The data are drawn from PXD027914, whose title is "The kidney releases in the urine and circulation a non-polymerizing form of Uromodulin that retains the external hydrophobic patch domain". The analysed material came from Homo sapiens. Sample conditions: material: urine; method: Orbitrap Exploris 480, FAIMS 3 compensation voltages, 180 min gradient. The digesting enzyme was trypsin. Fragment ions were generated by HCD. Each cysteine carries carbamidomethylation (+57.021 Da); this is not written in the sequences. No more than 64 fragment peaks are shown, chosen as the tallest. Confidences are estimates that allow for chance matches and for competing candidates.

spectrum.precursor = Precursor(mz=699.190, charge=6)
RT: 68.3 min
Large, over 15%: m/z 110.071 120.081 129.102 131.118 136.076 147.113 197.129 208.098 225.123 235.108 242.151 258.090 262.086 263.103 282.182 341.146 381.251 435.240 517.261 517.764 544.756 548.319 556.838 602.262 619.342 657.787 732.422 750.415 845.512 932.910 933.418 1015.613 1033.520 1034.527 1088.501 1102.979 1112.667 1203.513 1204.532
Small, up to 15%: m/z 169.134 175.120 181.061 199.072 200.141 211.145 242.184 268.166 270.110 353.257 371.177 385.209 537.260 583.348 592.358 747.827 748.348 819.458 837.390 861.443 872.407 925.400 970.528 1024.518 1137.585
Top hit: LQGSMLKPSSLVVVHPLAKPGADPCLYQN[Deamidated]GGCEHICKK 0.60; or other 0.40
Annotated peaks: 129.102 = y1-H2O; 110.071 = Imm-H; 136.076 = Imm-Y; 242.151 = b2; 1203.513 = y10; 602.262 = y10++; 544.756 = y9++; 657.787 = y11-NH3++; 435.240 = y3; 341.146 = int. PGAD; 1088.501 = y9; 933.418 = y15++ iso1; 548.319 = y4; 282.182 = int. PLA; 225.123 = b2-NH3; 147.113 = y1; 932.910 = y15++; 1102.979 = y19++; 583.348 = int. PSSLVV; 747.827 = y12++; 371.177 = int. PCL; 385.209 = int. PSSL